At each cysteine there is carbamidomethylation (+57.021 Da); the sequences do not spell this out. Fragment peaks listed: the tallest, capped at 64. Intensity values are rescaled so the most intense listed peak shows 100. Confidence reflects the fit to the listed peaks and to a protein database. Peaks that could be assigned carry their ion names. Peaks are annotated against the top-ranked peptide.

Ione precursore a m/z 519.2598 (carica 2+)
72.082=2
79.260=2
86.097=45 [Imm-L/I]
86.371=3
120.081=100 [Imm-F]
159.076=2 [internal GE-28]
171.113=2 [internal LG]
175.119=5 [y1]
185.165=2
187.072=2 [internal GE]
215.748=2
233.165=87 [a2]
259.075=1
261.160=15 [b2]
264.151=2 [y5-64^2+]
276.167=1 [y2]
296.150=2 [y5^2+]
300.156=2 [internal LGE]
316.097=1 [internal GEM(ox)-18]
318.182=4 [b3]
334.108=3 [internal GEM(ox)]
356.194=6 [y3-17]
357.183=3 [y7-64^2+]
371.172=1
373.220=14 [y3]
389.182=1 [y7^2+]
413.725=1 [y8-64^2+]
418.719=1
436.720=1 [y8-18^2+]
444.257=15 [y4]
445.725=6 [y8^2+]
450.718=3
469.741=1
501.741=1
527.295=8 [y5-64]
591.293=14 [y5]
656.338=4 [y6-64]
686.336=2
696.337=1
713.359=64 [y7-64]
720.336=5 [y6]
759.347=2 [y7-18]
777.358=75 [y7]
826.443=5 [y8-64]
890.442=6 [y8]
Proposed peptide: FLGEM(ox)APTR
Probability correct: 0.99
Modifications: oxidation on M5; Share of listed intensity explained: 95%; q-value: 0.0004; From protein: Small ribosomal subunit protein uS19 (rps19, Q6LX07); Location: 131-139

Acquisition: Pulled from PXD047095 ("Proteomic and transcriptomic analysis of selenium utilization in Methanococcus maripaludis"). Sample species: Methanococcus maripaludis. Proteolysis was carried out with trypsin. Spectra were recorded on Q Exactive using HCD fragmentation.